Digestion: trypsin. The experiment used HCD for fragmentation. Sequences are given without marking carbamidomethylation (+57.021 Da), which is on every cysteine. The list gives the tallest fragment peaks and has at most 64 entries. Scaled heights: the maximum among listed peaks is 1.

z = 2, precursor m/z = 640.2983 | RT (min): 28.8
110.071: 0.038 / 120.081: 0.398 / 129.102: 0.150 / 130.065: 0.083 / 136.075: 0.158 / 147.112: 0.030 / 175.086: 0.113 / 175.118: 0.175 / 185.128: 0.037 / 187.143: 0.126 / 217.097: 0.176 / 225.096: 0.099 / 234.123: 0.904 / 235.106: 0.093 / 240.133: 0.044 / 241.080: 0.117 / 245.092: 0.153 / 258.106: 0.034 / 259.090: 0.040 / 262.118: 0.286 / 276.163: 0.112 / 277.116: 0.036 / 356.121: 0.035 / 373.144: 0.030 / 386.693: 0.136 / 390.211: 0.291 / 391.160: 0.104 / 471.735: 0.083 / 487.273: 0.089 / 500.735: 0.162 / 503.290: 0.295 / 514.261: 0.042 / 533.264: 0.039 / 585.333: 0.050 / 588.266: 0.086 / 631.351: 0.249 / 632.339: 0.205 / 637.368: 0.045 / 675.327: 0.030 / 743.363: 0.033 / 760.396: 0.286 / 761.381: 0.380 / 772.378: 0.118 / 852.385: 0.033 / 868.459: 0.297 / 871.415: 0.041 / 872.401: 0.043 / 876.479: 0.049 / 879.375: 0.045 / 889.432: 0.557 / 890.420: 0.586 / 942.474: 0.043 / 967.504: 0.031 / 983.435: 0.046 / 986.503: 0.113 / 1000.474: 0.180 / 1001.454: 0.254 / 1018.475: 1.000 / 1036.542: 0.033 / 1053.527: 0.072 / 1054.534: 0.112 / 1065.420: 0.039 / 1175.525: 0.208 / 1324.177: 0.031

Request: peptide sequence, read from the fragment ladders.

Precursor m/z = 640.2983, charge = 2+, neutral mass = 1278.582 Da.

Beginning at water plus a proton (19.018), read the y ions from the C-terminus:
y1 175.118: +156.100 = R
y2 276.163: +101.045 = T
y3 390.211: +114.048 = N
y4 503.290: +113.079 = L/I
y5 631.351: +128.061 = Q
y6 760.396: +129.045 = E
y7 889.432: +129.036 = E
y8 1018.475: +129.043 = possibly E
Step from the final y ion to the whole peptide (MH+): 261.11 = maybe F + N; order not shown

b ladder as read from the N-terminus, with a proton (1.007) as the base:
b2 262.118: +261.111 = maybe F + N; order not shown
b3 391.160: +129.042 = possibly E

Combined: [gap 261.111][gap 129.042]EEQLNTR. These steps give only the mass of each gap. Any L could be I.

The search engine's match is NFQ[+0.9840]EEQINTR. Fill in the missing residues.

261.111: NF, 261.111 by calculation
129.042: Q[+0.9840], 129.043 by calculation
Peptide mass: 1278.584 Da (calculated).

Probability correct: 90%
Next best: NFQEEQ[+0.9840]INTR (5%)
Fragment matches for the leading candidate: y1 (175.12), y2 (276.16), y3 (390.21), y4 (503.29), y5 (631.35), y6 (760.40), y7 (889.43), y8 (1018.48), b2 (262.12), b3 (391.16), y6-NH3 (743.36), y7-H2O (871.42), y7-NH3 (872.40), y8-H2O (1000.47), y8-NH3 (1001.45), y8-H2O(2+) (500.74), b2-NH3 (245.09), b3-H2O (373.14), a2 (234.12), Q[+0.9840]E-H2O internal (241.08), EQ internal (258.11), Q[+0.9840]E internal (259.09), FQ[+0.9840] internal (277.12), imm. F (120.08)